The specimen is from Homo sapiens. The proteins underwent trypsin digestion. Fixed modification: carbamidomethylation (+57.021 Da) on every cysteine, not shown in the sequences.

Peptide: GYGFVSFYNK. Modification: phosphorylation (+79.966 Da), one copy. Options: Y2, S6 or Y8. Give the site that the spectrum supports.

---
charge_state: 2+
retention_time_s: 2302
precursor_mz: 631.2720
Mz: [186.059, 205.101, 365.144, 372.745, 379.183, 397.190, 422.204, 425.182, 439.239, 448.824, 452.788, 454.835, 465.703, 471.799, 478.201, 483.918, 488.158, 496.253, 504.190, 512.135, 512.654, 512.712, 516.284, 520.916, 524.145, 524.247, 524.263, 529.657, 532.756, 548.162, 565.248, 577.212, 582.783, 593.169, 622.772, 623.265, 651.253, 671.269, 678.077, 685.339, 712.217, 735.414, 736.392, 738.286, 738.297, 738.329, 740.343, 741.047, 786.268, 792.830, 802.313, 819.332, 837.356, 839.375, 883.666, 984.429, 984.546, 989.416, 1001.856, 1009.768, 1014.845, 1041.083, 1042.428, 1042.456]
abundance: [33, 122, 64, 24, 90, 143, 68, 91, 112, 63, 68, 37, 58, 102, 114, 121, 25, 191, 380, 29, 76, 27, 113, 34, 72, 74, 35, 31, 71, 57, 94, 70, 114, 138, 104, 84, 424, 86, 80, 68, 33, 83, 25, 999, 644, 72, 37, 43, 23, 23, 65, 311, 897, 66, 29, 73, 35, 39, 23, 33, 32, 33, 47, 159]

The residue carrying it is Y8: GYGFVSFY(+79.97)NK. Looking at y3+ at 504.190 and y4+ at 651.253, the match is with Y8, not with S6. Localization to Y8 is in line with y4+ at 651.253, y5+ at 738.286 and y6+ at 837.356; localization to Y2 is not.

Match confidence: 99%
Labelled peaks: 397.190: a4+ | 425.182: b4+ | 496.253: a5+ | 504.190: y3+ | 512.712: y8-NH3++ | 524.247: b5+ | 651.253: y4+ | 738.286: y5+ | 740.343: b7-H2O+ | 819.332: y6-H2O+ | 837.356: y6+ | 984.429: y7+